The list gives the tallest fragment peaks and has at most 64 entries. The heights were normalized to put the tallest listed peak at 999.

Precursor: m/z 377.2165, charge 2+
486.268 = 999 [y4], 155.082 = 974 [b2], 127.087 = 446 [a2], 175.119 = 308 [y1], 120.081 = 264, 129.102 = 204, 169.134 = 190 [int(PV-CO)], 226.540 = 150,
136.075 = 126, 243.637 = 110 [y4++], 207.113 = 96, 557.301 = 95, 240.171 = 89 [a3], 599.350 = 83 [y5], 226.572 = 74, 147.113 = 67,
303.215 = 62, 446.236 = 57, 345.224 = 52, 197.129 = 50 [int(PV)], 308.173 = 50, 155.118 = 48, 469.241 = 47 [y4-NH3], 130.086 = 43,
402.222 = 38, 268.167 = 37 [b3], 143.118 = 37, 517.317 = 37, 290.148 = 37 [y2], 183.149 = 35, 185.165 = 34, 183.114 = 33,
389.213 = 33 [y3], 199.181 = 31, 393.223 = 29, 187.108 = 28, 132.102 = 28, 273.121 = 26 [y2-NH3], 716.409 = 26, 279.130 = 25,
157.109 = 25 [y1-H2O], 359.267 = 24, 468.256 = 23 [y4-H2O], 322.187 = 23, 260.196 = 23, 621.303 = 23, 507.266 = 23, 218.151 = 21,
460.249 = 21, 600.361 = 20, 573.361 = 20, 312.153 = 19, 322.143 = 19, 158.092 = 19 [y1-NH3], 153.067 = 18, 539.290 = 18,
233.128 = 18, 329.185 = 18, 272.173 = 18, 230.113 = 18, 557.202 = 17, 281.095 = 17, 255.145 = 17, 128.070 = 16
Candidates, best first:
1) GPIPVDR | 0.95
Formula: C33H56N10O10; Calculated monoisotopic mass: 752.4181 Da; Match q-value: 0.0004; Protein: Probable glycine dehydrogenase (decarboxylating) subunit 1 (gcvPA, A0ABX5QQR5); Protein positions: 404-410; Precursor neutral mass: 752.418 Da; Specificity: one end was not made by the enzyme

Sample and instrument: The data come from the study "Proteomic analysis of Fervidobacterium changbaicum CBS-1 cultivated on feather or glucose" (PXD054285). The specimen is from Fervidobacterium changbaicum. The sample: strain: CBS-1; genome: CP026721. Protein cleavage by trypsin. The mass spectrometer was Orbitrap Exploris 480.